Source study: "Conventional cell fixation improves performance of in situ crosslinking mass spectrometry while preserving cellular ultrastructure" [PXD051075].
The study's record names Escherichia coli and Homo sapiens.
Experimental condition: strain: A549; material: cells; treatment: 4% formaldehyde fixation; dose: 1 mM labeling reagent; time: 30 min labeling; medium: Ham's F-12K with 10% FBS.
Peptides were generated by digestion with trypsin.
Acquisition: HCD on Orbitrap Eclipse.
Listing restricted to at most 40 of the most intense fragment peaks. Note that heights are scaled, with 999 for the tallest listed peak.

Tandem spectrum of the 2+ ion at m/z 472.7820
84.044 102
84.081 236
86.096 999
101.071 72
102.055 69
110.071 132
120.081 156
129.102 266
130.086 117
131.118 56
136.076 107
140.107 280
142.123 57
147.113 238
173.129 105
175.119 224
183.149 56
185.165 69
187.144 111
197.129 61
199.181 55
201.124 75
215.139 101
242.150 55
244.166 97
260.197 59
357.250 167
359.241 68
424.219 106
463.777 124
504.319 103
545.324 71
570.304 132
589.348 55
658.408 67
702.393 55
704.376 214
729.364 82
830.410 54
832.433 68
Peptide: QGAK(+56.03)FPIK, 0.85; else anything else, 0.15
Modified residues: propionylation on K4 | Theoretical neutral mass: 943.5491 Da | Share of listed intensity explained: 54% | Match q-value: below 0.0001 | Observed mass: 943.549 Da
Peak identities:
* 84.044 = immonium Q-17
* 84.081 = immonium K-17
* 86.096 = immonium L/I
* 101.071 = a1
* 120.081 = immonium F
* 129.102 = y1-18
* 130.086 = y1-17
* 147.113 = y1
* 260.197 = y2
* 357.250 = y3
* 424.219 = b4-17
* 463.777 = precursor-18(2+)
* 504.319 = y4
* 570.304 = b5-18